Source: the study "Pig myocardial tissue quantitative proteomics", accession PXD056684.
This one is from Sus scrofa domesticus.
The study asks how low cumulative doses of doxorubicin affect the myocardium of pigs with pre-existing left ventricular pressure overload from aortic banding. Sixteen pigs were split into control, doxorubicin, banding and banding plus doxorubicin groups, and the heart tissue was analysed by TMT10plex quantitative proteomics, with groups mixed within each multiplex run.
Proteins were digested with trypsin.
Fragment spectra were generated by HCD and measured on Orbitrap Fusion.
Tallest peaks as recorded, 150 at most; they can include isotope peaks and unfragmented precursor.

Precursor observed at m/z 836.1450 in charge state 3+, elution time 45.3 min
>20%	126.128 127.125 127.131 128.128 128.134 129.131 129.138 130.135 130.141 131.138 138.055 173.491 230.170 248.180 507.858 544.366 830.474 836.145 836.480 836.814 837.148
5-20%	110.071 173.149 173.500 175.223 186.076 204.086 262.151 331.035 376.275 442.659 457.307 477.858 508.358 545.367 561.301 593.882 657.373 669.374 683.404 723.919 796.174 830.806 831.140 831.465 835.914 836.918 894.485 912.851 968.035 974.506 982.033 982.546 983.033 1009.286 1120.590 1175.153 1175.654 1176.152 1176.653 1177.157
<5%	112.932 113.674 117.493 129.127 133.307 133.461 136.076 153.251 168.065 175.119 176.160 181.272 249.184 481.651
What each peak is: 836.814 precursor+++ M+2 | 836.480 precursor+++ M+1 | 836.145 precursor+++ | 128.134 reporter ion | 837.148 precursor+++ M+3 | 130.141 reporter ion | 230.170 tag ion | 128.128 reporter ion | 544.366 y3 | 127.131 reporter ion | 129.138 reporter ion | 131.138 reporter ion | 126.128 reporter ion | 129.131 reporter ion | 127.125 reporter ion | 130.135 reporter ion | 507.858 y5++ | 830.474 precursor-NH3+++ | 831.140 precursor-NH3+++ M+2 | 830.806 precursor-NH3+++ M+1 | 508.358 y5++ M+1 | 982.033 b14++ | 376.275 y1 | 593.882 y7++ | 545.367 y3 M+1 | 683.404 b4 | 968.035 y14-H2O++ | 457.307 b2 | 1120.590 b8 | 129.127 reporter ion
Best hit: [+229.1629]-ARPEPNPEAEGDLK[+229.1629]PAK[+229.1629], 99%
PTMs: a TMT 6/10/11-plex tag on the N-terminus, a TMT 6/10/11-plex tag on K14 and a TMT 6/10/11-plex tag on K17
Chemical formula: C102[13C]12H187N26[15N]3O33
Calculated monoisotopic mass: 2505.4160 Da
Intensity explained: 67%
Cleavages seen: 7 of 16
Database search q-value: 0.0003
Residues whose order the peaks leave open: A1-R2, P3-E4, P5-E8, A9-E10, G11-D12, L13-K14, P15-A16